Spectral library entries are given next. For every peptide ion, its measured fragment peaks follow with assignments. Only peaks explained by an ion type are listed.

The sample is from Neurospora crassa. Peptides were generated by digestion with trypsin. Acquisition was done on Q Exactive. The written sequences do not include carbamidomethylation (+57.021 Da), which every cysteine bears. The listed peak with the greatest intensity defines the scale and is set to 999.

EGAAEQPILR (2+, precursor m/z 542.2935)
101.072 (148)[immonium Q] 102.055 (121)[a1] 115.087 (66)[int. AA-28] 129.066 (99)[int. GA] 143.082 (36)[int. AA] 158.093 (36)[y1-17] 159.077 (35)[a2] 169.061 (118)[b2-18]
173.093 (94)[int. AE-28] 175.120 (332)[y1] 183.077 (24)[int. AE-18] 183.150 (96)[int. PI-28] 187.072 (230)[b2] 200.104 (25)[int. GAA] 201.088 (294)[int. AE] 211.145 (82)[int. PI]
240.099 (228)[b3-18] 258.109 (176)[b3] 271.177 (74)[y2-17] 272.124 (44)[int. AAE] 288.204 (152)[y2] 311.137 (227)[b4-18] 324.230 (22)[int. PIL] 329.147 (43)[b4]
401.287 (30)[y3] 440.178 (35)[b5-18] 481.314 (144)[y4-17] 498.341 (999)[y4] 609.374 (196)[y5-17] 626.400 (431)[y5] 737.429 (103)[y6-18] 738.420 (36)[y6-17]
755.441 (444)[y6] 826.479 (301)[y7]
Chance of being right: 0.99

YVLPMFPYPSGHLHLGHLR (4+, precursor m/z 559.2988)
104.053 (96)[immonium M] 110.072 (467)[immonium H] 120.082 (857)[immonium F] 136.076 (999)[immonium Y] 143.119 (68)[int. LG-28] 171.113 (75)[int. LG] 175.120 (247)[y1] 183.150 (209)[int. LP-28]
185.166 (167)[int. VL-28] 195.088 (93)[int. GH] 201.106 (230)[int. PM-28] 211.145 (100)[int. LP] 213.161 (129)[int. VL] 229.101 (328)[int. PM] 233.129 (345)[y4-17(2+)] 235.145 (570)[a2]
245.129 (79)[b2-18] 251.150 (82)[int. HL] 261.126 (117)[int. PY] 263.140 (477)[b2] 288.204 (65)[y2] 376.169 (146)[int. PMF] 376.219 (48)[b3] 379.173 (97)[int. PSGH]
482.285 (226)[y4] 492.258 (85)[int. PSGHL] 563.813 (112)[y10(2+)] 595.375 (232)[y5] 603.333 (93)[y11-18(2+)] 604.324 (34)[b5] 612.344 (674)[y11(2+)] 693.875 (146)[y12(2+)]
732.428 (358)[y6] 742.402 (144)[y13(2+)] 751.389 (83)[b6] 845.516 (186)[y7] 1039.582 (39)[y9] 1223.673 (132)[y11]
Chance of being right: 0.99

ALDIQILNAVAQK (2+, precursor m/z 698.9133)
101.072 (137)[immonium Q] 129.103 (632)[y1-18] 130.087 (110)[y1-17] 143.119 (50)[int. AV-28] 147.113 (179)[y1] 157.134 (683)[a2] 158.093 (19)[int. NA-28] 171.113 (81)[int. AV]
185.129 (498)[b2] 186.088 (22)[int. NA] 199.182 (49)[int. IL-28] 200.104 (104)[int. AQ] 201.124 (467)[int. LD-28] 214.156 (66)[int. IQ-28] 227.176 (23)[int. IL] 228.136 (91)[int. LN]
229.119 (233)[int. LD] 242.150 (199)[int. IQ] 257.161 (105)[y2-18] 258.145 (137)[y2-17] 275.172 (112)[y2] 285.157 (81)[int. NAV] 299.172 (185)[int. LNA] 300.156 (999)[b3]
341.219 (46)[int. ILN] 346.209 (355)[y3] 355.236 (77)[int. IQI] 356.194 (51)[int. NAVA] 357.177 (168)[int. DIQ] 370.208 (20)[int. AVAQ] 385.245 (104)[a4] 398.240 (57)[int. LNAV]
412.257 (100)[int. ILNA] 413.241 (84)[b4] 445.279 (166)[y4] 469.280 (42)[int. QILN] 470.262 (87)[int. LDIQ] 516.317 (104)[y5] 523.289 (224)[b5-18] 541.296 (90)[b5]
613.325 (21)[y6-17] 630.360 (191)[y6] 654.382 (22)[b6] 743.443 (290)[y7] 839.492 (21)[y8-17] 856.524 (192)[y8] 967.562 (107)[y9-17] 984.591 (119)[y9]
Chance of being right: 0.99

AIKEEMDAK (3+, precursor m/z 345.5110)
104.053 (138)[immonium M] 129.103 (999)[y1-18] 130.087 (245)[y1-17] 147.113 (290)[y1] 157.134 (422)[a2] 185.129 (37)[b2] 200.139 (47)[y2-18] 218.151 (486)[y2]
333.179 (71)[y3] 417.184 (38)[y7-17(2+)] 464.217 (73)[y4] 722.300 (62)[y6] 850.395 (37)[y7]
Chance of being right: 0.99